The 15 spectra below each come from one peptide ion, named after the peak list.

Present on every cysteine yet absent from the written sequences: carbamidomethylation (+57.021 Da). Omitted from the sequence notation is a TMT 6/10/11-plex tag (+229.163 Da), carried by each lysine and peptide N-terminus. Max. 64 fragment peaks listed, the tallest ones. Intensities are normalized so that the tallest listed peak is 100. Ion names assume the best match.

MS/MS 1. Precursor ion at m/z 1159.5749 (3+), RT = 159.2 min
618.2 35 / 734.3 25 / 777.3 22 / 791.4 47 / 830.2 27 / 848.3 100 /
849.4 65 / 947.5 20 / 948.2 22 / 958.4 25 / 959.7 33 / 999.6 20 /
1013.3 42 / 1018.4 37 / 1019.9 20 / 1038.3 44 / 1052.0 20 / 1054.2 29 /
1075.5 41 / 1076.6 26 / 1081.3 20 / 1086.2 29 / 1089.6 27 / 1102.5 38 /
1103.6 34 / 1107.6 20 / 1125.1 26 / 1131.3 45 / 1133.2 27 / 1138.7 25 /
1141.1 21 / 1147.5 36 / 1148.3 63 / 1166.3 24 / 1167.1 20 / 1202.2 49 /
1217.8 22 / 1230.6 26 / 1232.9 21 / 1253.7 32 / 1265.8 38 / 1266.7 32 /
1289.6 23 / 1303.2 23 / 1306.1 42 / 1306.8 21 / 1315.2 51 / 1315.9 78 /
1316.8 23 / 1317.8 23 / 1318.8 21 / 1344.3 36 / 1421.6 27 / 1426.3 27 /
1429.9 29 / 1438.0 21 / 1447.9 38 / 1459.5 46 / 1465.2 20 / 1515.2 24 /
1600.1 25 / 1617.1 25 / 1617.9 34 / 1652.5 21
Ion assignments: 734.3 = y7, 791.4 = y8 +G, 848.3 = y9 +G, 947.5 = y10 +V, 1018.4 = y11 +A, 1075.5 = y12 +G, 1217.8 = y14 +AA, 1617.9 = y18, 1438.0 = y30++, 959.7 = b6, 1166.3 = b20++, 1265.8 = b23++ +AGA, 1315.2 = b24++ +V, 1086.2 = b18-H2O++, 849.4 = y9 13C, 1076.6 = y12 13C
Top candidate: FLLQEVETQEGLGDAEAEAAAGAVGGGGTSAWR (0.90)

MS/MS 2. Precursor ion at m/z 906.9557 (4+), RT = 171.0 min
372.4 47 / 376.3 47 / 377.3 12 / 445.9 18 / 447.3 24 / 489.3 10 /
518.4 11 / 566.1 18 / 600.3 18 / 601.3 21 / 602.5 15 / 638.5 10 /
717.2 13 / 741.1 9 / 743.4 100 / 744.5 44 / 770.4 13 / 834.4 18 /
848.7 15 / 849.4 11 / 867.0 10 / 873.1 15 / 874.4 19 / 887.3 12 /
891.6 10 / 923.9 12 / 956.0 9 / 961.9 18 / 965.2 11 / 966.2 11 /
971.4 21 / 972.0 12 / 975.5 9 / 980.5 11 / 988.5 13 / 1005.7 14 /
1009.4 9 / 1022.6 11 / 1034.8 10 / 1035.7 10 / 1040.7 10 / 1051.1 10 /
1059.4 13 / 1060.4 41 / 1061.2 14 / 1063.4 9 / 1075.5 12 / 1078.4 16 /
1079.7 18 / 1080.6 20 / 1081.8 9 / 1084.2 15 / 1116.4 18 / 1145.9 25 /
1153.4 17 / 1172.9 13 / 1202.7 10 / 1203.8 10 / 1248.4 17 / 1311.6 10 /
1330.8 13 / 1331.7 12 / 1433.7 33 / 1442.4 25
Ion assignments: 376.3 = y1 +K, 447.3 = y2 +A, 518.4 = y3 +A, 743.4 = y5 +PQ, 372.4 = y5++, 445.9 = y6++ +F, 1005.7 = y7 +D, 975.5 = b7, 1330.8 = b10 +LLE, 873.1 = b14++, 1079.7 = b18++, 1202.7 = b20++ +MD, 988.5 = y7-NH3, 377.3 = y1 13C, 744.5 = y5 13C, 1331.7 = b10 13C
Top candidate: ALESSEELLETANQTLQAMDSEDFPQAAK (0.90)

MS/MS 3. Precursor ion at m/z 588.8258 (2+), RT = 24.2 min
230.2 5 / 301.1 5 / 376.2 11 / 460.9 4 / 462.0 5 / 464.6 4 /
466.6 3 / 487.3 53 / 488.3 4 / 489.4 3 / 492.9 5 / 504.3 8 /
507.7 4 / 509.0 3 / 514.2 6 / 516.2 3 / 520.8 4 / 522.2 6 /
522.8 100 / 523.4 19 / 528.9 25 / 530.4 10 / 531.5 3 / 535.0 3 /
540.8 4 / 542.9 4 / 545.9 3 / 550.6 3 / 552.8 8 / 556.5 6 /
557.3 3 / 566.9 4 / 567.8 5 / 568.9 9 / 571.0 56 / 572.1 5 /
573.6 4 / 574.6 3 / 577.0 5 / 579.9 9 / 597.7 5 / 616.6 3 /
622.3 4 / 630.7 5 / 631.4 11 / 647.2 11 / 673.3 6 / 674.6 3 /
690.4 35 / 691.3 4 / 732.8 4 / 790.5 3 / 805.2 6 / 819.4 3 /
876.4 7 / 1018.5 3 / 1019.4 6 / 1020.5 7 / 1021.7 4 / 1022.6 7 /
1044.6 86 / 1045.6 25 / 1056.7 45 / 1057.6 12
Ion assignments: 376.2 = y1 +K, 530.4 = y3 +PG, 690.4 = y4 +C, 876.4 = y6 +AD, 487.3 = b3 +AAD, 647.2 = b4 +C, 579.9 = parent-H2O++, 488.3 = b3 13C, 531.5 = y3 13C, 691.3 = y4 13C
Top candidate: AADCPGK (0.98)

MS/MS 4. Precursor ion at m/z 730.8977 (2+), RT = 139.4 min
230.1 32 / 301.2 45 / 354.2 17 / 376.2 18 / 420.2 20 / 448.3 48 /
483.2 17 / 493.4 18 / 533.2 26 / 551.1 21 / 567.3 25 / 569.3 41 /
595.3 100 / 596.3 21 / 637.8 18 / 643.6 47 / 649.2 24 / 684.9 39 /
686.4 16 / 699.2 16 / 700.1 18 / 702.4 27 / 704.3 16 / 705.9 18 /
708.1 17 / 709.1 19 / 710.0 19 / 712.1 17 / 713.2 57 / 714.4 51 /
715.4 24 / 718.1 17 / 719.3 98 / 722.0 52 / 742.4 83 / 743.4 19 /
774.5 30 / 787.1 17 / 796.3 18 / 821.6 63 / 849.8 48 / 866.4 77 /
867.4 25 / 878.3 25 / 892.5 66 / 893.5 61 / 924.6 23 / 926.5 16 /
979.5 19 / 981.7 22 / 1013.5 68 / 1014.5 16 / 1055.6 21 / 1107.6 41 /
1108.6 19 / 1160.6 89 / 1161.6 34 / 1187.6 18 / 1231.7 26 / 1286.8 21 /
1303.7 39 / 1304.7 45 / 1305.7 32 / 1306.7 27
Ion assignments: 719.3 = y6, 866.4 = y7 +F, 1013.5 = y8 +F, 1160.6 = y9 +F, 301.2 = b1 +A, 448.3 = b2 +F, 595.3 = b3 +F, 742.4 = b4 +F, 926.5 = b6 +PS, 1187.6 = b8 +FN, 1286.8 = b9 +V, 1055.6 = b7-H2O, 420.2 = a2, 567.3 = a3, 722.0 = parent-H2O++, 596.3 = b3 13C, 743.4 = b4 13C, 867.4 = y7 13C, 1014.5 = y8 13C, 1161.6 = y9 13C
Top candidate: AFFFPSFNVR (0.99)

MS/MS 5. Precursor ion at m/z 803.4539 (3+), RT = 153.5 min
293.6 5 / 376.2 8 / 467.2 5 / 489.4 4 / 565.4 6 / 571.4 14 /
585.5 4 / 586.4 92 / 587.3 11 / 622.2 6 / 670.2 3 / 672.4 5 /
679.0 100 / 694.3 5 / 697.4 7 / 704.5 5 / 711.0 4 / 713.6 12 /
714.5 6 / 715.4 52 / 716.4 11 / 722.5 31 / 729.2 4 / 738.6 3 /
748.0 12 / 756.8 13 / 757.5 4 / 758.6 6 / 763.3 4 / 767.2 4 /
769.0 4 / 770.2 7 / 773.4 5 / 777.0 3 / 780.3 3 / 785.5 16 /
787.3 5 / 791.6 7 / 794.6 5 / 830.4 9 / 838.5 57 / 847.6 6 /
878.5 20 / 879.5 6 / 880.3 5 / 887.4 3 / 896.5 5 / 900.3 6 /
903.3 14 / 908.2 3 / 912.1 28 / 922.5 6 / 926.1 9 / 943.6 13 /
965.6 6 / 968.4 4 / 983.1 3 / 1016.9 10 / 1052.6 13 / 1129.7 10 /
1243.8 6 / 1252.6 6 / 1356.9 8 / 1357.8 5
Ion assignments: 376.2 = y1 +K, 489.4 = y2 +L, 586.4 = y3 +P, 715.4 = y4 +E, 878.5 = y5 +Y, 965.6 = y6 +S, 1052.6 = y7 +S, 571.4 = b3 +ELV, 672.4 = b4 +T, 830.4 = b6 +GT, 943.6 = b7 +L, 1129.7 = b8 +W, 565.4 = b8++, 1243.8 = b9 +N, 1356.9 = b10 +L, 679.0 = b10++, 722.5 = b11++ +S, 847.6 = b13++ +SY, 912.1 = b14++ +E, 697.4 = y4-H2O, 713.6 = b11-H2O++, 756.8 = b12-H2O++, 838.5 = b13-H2O++, 587.3 = y3 13C, 716.4 = y4 13C, 879.5 = y5 13C, 1357.8 = b10 13C
Top candidate: ELVTGTLWNLSSYEPLK (0.99)

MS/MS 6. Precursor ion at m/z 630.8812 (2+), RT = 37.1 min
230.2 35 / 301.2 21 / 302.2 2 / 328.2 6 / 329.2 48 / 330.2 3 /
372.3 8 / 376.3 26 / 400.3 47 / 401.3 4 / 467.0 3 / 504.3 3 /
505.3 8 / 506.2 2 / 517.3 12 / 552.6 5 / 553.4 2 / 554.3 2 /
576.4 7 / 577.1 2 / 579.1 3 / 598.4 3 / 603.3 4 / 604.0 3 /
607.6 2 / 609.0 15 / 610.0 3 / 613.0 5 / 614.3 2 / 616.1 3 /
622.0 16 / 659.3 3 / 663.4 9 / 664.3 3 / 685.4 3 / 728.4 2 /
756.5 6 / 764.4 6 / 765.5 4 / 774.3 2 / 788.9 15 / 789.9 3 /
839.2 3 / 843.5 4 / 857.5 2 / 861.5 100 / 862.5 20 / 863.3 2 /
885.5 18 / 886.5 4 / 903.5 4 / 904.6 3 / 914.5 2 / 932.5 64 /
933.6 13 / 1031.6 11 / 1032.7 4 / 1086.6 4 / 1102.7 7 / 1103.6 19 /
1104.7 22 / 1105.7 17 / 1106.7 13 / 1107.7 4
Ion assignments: 376.3 = y1 +K, 505.3 = y2 +E, 576.4 = y3 +A, 663.4 = y4 +S, 764.4 = y5 +T, 861.5 = y6 +P, 932.5 = y7 +A, 329.2 = b1 +V, 400.3 = b2 +A, 598.4 = b4 +PT, 685.4 = b5 +S, 756.5 = b6 +A, 885.5 = b7 +E, 843.5 = y6-H2O, 914.5 = y7-H2O, 301.2 = a1, 372.3 = a2, 728.4 = a6, 857.5 = a7, 622.0 = parent-H2O++, 401.3 = b2 13C, 506.2 = y2 13C, 664.3 = y4 13C, 862.5 = y6 13C, 886.5 = b7 13C, 933.6 = y7 13C
Top candidate: VAPTSAEK (0.99)

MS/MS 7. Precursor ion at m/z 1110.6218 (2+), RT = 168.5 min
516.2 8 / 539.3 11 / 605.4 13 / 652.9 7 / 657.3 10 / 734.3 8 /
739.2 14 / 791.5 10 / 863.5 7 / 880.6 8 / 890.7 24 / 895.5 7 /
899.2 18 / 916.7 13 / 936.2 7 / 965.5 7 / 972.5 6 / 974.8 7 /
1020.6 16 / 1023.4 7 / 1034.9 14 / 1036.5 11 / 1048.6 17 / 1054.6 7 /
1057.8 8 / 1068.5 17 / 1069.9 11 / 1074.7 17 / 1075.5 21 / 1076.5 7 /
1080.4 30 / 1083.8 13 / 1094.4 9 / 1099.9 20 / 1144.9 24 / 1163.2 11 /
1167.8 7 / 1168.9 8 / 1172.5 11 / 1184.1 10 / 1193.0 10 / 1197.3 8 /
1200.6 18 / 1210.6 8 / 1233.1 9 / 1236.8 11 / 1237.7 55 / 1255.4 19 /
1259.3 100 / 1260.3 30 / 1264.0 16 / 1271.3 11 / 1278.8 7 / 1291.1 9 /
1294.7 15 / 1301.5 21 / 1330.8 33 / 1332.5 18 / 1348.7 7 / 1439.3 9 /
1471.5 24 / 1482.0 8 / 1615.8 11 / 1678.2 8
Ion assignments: 539.3 = y2 +YK, 739.2 = y4 +SL, 1020.6 = y7 +PAI, 1167.8 = y8 +F, 1330.8 = y9 +Y, 1615.8 = y12 +EGV, 605.4 = b3 +DIF, 734.3 = b4 +E, 791.5 = b5 +G, 890.7 = b6 +V, 1200.6 = b8 +YF, 1482.0 = b11 +PAI
Top candidate: DIFEGVYFPAISLYK (0.99)

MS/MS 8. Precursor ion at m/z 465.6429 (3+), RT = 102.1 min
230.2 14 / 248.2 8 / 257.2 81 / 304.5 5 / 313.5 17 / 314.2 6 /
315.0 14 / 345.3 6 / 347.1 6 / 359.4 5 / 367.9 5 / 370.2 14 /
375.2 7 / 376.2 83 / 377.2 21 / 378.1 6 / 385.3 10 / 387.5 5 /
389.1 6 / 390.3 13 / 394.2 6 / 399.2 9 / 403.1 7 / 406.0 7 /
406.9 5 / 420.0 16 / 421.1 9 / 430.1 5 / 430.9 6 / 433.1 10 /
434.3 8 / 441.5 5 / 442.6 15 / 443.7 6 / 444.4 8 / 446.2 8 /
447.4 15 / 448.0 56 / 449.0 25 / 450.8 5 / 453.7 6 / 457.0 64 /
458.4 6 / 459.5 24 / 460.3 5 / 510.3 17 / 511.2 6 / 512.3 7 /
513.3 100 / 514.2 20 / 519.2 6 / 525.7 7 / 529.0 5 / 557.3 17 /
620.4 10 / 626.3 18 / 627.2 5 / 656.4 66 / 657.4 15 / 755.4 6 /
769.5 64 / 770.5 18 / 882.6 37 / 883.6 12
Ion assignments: 376.2 = y1 +K, 513.3 = y2 +H, 257.2 = y2++, 626.3 = y3 +L, 370.2 = y4++ +L, 420.0 = y5++ +V, 557.3 = b3 +DVL, 656.4 = b4 +V, 769.5 = b5 +L, 385.3 = b5++, 882.6 = b6 +L, 510.3 = b7++ +H, 377.2 = y1 13C, 514.2 = y2 13C, 627.2 = y3 13C, 657.4 = b4 13C, 770.5 = b5 13C, 883.6 = b6 13C
Top candidate: DVLVLLHK (0.99)

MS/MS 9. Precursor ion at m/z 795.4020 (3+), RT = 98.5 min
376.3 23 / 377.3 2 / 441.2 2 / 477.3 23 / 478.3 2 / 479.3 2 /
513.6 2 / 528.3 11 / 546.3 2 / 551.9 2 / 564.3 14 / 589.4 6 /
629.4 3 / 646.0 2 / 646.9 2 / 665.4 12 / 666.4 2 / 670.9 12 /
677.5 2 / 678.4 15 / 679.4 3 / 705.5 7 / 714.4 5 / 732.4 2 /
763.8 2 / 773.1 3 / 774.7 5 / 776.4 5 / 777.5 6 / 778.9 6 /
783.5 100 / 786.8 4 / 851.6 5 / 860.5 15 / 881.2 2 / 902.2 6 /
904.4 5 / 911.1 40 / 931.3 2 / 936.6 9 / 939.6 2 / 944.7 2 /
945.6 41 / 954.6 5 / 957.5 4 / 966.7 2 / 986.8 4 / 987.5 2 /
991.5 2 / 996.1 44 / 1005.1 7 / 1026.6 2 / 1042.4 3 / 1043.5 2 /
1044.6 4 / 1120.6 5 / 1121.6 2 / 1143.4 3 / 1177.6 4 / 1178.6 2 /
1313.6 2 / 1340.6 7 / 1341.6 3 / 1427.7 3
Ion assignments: 376.3 = y1 +K, 477.3 = y2 +T, 564.3 = y3 +S, 665.4 = y4 +T, 957.5 = y6 +YE, 1044.6 = y7 +S, 678.4 = b4, 904.4 = b6 +PE, 991.5 = b7 +S, 1120.6 = b8 +E, 1177.6 = b9 +G, 589.4 = b9++, 1340.6 = b10 +Y, 670.9 = b10++, 1427.7 = b11 +S, 714.4 = b11++, 860.5 = b13++ +YE, 911.1 = b14++ +T, 954.6 = b15++ +S, 1005.1 = b16++ +T, 776.4 = y5-H2O, 551.9 = b8-H2O++, 705.5 = b11-H2O++, 851.6 = b13-H2O++, 945.6 = b15-H2O++, 996.1 = b16-H2O++, 377.3 = y1 13C, 478.3 = y2 13C, 666.4 = y4 13C, 679.4 = b4 13C, 1121.6 = b8 13C, 1178.6 = b9 13C, 1341.6 = b10 13C
Top candidate: ITSFPESEGYSYETSTK (0.99)

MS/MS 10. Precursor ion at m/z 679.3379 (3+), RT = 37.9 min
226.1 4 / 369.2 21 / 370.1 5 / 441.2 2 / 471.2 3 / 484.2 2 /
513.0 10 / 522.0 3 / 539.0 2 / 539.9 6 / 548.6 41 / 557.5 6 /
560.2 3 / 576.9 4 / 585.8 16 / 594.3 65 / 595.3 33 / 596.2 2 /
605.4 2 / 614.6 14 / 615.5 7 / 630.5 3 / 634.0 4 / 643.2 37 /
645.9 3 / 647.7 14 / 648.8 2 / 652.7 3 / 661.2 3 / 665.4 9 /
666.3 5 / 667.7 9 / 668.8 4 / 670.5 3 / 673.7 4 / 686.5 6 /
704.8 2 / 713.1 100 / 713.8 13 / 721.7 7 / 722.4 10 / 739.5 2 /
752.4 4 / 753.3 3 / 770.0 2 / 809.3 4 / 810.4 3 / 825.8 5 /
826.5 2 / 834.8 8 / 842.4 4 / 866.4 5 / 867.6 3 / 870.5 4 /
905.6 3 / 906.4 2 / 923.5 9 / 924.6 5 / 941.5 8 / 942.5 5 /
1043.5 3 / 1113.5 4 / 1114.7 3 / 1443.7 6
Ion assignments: 369.2 = y3 +PPR, 594.3 = y5 +PQ, 665.4 = y6 +A, 752.4 = y7 +S, 809.3 = y8 +G, 866.4 = y9 +G, 923.5 = y10 +G, 548.6 = y12++ +TA, 441.2 = b3 +GPG, 870.5 = b8, 941.5 = b9 +A, 1113.5 = b11 +TA, 585.8 = b12++ +G, 614.6 = b13++ +G, 643.2 = b14++ +G, 686.5 = b15++ +S, 513.0 = b10-H2O++, 713.1 = b16-H2O++, 842.4 = a8, 370.1 = y3 13C, 595.3 = y5 13C, 867.6 = y9 13C, 924.6 = y10 13C, 942.5 = b9 13C, 1114.7 = b11 13C
Top candidate: GPGAGGDEATAGGGSAPQPPR (0.99)

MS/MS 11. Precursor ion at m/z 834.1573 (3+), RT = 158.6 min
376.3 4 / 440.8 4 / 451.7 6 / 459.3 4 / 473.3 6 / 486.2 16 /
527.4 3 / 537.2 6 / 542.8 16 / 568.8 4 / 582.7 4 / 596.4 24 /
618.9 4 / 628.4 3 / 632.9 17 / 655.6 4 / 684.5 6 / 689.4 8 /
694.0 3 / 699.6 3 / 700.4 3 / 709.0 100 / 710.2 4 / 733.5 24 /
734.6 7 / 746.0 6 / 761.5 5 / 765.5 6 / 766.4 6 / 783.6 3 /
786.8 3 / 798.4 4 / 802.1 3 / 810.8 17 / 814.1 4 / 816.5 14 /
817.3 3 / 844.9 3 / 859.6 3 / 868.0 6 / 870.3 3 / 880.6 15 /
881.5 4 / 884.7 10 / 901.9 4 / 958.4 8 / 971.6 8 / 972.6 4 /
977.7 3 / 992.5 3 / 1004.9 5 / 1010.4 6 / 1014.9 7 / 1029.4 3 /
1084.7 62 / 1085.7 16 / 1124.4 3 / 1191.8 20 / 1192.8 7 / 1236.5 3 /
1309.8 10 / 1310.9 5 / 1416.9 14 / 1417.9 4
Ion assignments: 376.3 = y1 +K, 733.5 = y4 +PLF, 880.6 = y5 +F, 440.8 = y5++, 1191.8 = y8 +PDV, 596.4 = y8++, 1416.9 = y10 +PQ, 709.0 = y10++, 765.5 = y11++ +L, 527.4 = b3 +ALL, 628.4 = b4 +T, 971.6 = b7 +TNQ, 1084.7 = b8 +L, 542.8 = b8++, 1309.8 = b10 +PQ, 655.6 = b10++, 761.5 = b12++ +PD, 810.8 = b13++ +V, 884.7 = b14++ +F, 734.6 = y4 13C, 881.5 = y5 13C, 972.6 = b7 13C, 1085.7 = b8 13C, 1192.8 = y8 13C, 1310.9 = b10 13C, 1417.9 = y10 13C
Top candidate: ALLTTNQLPQPDVFPLFK (0.90)

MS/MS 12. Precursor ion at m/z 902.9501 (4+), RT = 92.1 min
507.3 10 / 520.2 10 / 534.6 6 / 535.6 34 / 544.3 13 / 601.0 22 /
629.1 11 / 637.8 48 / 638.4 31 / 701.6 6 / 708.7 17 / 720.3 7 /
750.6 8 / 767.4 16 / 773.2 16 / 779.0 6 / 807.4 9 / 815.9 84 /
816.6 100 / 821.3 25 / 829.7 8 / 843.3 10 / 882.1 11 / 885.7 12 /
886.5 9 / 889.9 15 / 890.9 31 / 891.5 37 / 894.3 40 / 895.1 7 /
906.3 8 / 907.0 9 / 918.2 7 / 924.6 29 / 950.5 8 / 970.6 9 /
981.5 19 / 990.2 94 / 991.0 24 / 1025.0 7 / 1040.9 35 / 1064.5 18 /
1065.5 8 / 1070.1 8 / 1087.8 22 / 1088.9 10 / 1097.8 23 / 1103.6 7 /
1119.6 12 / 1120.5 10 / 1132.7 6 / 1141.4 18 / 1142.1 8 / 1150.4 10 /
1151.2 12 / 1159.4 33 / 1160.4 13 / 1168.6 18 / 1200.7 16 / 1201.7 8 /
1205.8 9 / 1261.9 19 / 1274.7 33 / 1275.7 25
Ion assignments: 520.2 = y4, 720.3 = y6 +AE, 821.3 = y7 +T, 950.5 = y8 +E, 1064.5 = y9 +N, 1274.7 = y11 +PL, 637.8 = y11++, 890.9 = y16++, 990.2 = y18++ +PT, 1040.9 = y19++ +T, 1097.8 = y20++ +N, 1141.4 = y21++ +S, 1261.9 = y23++ +IQ, 1087.8 = b9, 1200.7 = b10 +I, 970.6 = b8-H2O, 906.3 = b16-H2O++, 1159.4 = b21-H2O++, 1065.5 = y9 13C, 1088.9 = b9 13C, 1201.7 = b10 13C, 1275.7 = y11 13C
Top candidate: APVSSTESVIQSNTPTPPPSQPLNETAEEESR (0.90)

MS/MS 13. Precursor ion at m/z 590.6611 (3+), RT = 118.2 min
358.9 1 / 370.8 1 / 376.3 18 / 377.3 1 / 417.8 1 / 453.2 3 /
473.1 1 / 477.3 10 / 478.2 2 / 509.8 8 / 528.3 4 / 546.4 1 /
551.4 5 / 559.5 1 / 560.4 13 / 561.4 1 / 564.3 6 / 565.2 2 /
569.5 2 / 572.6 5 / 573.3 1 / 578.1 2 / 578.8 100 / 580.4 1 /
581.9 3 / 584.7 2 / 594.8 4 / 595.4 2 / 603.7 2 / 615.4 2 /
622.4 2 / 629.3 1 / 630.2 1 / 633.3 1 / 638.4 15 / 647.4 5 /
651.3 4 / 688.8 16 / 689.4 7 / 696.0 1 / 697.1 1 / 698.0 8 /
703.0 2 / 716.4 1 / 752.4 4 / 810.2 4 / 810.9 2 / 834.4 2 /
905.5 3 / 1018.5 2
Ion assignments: 376.3 = y1 +K, 477.3 = y2 +T, 564.3 = y3 +S, 651.3 = y4 +S, 752.4 = y5 +T, 834.4 = b6, 905.5 = b7 +A, 453.2 = b7++, 1018.5 = b8 +I, 509.8 = b8++, 560.4 = b9++ +T, 698.0 = b12++ +SST, 551.4 = b9-H2O++, 594.8 = b10-H2O++, 638.4 = b11-H2O++, 688.8 = b12-H2O++, 584.7 = parent-H2O+++, 377.3 = y1 13C, 478.2 = y2 13C, 565.2 = y3 13C
Top candidate: GGDLFDAITSSTK (0.99)

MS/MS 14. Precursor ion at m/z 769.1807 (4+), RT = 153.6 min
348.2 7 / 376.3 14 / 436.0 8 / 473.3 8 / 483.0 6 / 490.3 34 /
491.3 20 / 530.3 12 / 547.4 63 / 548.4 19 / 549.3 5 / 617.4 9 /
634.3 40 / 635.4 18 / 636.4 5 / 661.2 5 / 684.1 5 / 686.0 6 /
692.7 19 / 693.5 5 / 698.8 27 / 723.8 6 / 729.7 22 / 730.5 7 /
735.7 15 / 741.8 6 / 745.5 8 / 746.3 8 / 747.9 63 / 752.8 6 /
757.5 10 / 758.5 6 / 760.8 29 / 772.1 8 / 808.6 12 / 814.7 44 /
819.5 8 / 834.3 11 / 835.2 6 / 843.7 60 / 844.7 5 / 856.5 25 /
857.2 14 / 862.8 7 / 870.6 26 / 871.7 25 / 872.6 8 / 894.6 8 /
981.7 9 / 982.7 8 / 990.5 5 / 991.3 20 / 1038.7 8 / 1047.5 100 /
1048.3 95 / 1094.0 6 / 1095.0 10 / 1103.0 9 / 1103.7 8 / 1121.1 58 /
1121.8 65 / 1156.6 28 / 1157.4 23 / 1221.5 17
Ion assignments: 376.3 = y1 +K, 490.3 = y2 +N, 547.4 = y3 +G, 634.3 = y4 +S, 834.3 = y6 +AE, 1103.0 = y19++, 735.7 = y19+++, 757.5 = b5, 870.6 = b6 +I, 990.5 = b17++, 1047.5 = b18++ +L, 1121.1 = b19++ +F, 1156.6 = b20++ +A, 473.3 = y2-NH3, 530.3 = y3-NH3, 617.4 = y4-NH3, 745.5 = y5-H2O, 981.7 = y7 or b17-H2O++, 548.4 = y3 13C, 635.4 = y4 13C, 758.5 = b5 13C, 835.2 = y6 13C
Top candidate: IPIGFIPLGETSSLSHTLFAESGNK (0.90)

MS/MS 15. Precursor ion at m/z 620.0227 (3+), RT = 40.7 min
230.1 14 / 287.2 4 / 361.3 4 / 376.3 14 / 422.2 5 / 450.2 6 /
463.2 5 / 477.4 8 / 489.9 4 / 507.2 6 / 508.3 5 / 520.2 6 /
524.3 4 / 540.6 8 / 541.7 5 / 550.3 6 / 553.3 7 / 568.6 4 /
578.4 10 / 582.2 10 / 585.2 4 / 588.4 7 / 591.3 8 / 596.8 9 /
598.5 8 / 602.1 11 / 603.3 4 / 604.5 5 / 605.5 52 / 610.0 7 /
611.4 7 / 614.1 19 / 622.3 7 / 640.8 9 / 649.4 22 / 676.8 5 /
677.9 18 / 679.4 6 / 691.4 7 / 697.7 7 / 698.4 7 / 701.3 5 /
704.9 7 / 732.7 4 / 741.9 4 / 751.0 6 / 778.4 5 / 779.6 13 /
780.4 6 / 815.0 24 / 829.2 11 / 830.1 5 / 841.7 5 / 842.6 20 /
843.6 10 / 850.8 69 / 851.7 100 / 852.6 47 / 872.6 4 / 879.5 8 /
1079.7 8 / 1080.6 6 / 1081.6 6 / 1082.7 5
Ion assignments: 376.3 = y1 +K, 477.4 = y2 +T, 578.4 = y3 +T, 649.4 = y4 +A, 778.4 = y5 +E, 879.5 = y6 +T, 704.9 = y9++ +GDK, 287.2 = b1 +G, 507.2 = b3 +YG, 622.3 = b4 +D, 605.5 = b7++ +KTE, 640.8 = b8++ +A, 691.4 = b9++ +T, 741.9 = b10++ +T, 422.2 = a2, 614.1 = parent-H2O+++
Top candidate: GYGDKTEATTK (0.99)

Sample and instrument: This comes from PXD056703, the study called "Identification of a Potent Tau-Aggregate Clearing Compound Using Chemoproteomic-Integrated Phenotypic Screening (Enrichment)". Sample species: Homo sapiens. Chemoproteomic target identification for a tau-aggregate clearing compound: SH-SY5Y cells were treated with photoaffinity/alkyne probe compounds with or without excess competitor compound, and probe-labelled proteins were enriched and quantified by TMT multiplexing. The study aims to find the protein targets (e.g. ER thioredoxin-domain proteins) that mediate tau aggregate clearance. Live SH-SY5Y cells treated with probe (5 µM) ± competitor (25 µM) 30 min; lysis, CuAAC click to biotin-azide, MeOH/CHCl3 precipitation, reduction/alkylation, streptavidin enrichment, on-bead trypsin digestion, TMT labelling, fractionation; Orbitrap Fusion Lumos. The sample: strain: SH-SY5Y; material: cell lysate; extract: streptavidin enrichment of probe-labelled proteins. Digestion: trypsin. Peptides were fragmented with CID and the spectra were recorded on Orbitrap Fusion Lumos. Low-resolution MS/MS; allow 0.5 m/z on fragment masses.